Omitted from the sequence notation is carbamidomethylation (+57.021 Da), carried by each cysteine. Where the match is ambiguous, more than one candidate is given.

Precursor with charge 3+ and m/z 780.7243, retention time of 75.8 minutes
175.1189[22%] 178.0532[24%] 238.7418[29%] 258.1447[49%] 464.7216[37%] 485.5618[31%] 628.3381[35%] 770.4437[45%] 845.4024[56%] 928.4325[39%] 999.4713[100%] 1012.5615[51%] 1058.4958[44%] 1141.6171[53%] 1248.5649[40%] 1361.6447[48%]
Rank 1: KLELQSALEEAEASLEHEEGK (prob. 0.90)
PTMs: none | Monoisotopic mass: 2339.1492 Da | Peptide ends: one end was not made by the enzyme | Residues whose order the peaks leave open: K1-A7, L8-E9, A11-E12, S14-K21
Peaks accounted for:
| m/z | ion |
|---|---|
| 464.7216 | y8 2+ |
| 770.4437 | b7 |
| 928.4325 | y8 |
| 999.4713 | y9 |
| 1012.5615 | b9 |
| 1141.6171 | b10 |

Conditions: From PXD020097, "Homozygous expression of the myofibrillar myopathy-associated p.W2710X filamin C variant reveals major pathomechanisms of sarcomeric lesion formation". The sample comes from Mus musculus. Conditions of this sample: material: soleus muscle fiber sarcoplasm, laser-microdissected; extract: tryptic digest. The sample was digested using trypsin. What were the spectra measured on? Q Exactive.